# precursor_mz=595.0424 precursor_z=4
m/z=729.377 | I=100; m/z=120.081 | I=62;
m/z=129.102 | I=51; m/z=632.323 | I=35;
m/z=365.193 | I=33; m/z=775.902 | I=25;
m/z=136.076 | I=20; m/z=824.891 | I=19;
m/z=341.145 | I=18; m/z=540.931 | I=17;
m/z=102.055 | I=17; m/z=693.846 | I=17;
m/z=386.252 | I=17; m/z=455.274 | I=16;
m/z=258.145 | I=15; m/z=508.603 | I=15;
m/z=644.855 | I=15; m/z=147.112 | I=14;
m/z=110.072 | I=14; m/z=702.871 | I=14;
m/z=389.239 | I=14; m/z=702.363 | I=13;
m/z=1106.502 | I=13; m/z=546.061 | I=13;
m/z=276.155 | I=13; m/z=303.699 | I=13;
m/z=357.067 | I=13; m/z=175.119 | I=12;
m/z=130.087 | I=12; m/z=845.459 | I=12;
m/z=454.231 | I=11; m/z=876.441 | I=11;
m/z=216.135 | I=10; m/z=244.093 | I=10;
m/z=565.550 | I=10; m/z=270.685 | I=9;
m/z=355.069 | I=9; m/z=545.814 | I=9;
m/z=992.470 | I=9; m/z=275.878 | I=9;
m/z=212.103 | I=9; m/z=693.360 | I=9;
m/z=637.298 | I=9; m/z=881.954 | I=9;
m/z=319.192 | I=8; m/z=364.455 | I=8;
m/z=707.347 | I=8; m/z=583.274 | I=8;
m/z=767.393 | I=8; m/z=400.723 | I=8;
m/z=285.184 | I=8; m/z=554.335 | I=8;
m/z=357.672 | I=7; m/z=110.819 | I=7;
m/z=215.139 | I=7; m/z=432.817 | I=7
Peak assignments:
m/z 147.112: y(1) +K
m/z 276.155: y(2) +E
m/z 389.239: y(3) +L
m/z 632.323: y(5) +NE
m/z 729.377: y(6) +P
m/z 365.193: y(6)^2+
m/z 876.441: y(7) +F
m/z 1106.502: y(9) +DD
m/z 707.347: y(17)^3+
m/z 386.252: b(3) +TRK
m/z 693.846: b(11)^2+
m/z 824.891: b(13)^2+ +DF
m/z 129.102: y(1)-H2O
m/z 130.087: y(1)-NH3
m/z 258.145: y(2)-H2O
m/z 455.274: b(4)-H3PO4
m/z 845.459: b(7)-H3PO4
m/z 644.855: b(11)-H3PO4^2+
m/z 702.363: b(12)-H3PO4^2+
m/z 775.902: b(13)-H3PO4^2+
m/z 212.103: PN internal
m/z 216.135: SK internal
m/z 244.093: NE internal
m/z 341.145: PNE internal
m/z 454.231: PNEL internal
m/z 583.274: PNELE internal
m/z 102.055: imm. E
m/z 120.081: imm. F
m/z 136.076: imm. Y
m/z 702.871: b(12)-H3PO4^2+ M+1
Suggested sequence: TRKS(+79.97)INYSKIDDFPNELEK
How sure: about even
Could also be: T(+79.97)RKSINYSKIDDFPNELEK - less likely; TRKSINYS(+79.97)KIDDFPNELEK - less likely
Protein: Lymphoid-specific helicase (HELLS, Q9NRZ9)
Residues: 512-530
Protein's organism: Homo sapiens

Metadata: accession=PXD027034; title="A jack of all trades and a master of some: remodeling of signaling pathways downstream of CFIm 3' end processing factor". The biological source of the sample is Homo sapiens. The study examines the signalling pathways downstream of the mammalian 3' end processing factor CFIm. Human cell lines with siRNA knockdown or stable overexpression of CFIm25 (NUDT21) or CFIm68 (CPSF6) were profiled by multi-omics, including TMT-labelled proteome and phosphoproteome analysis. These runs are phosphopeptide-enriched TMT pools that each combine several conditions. Experimental condition: material: cultured cells (cell line). What were the spectra measured on? Q Exactive HF.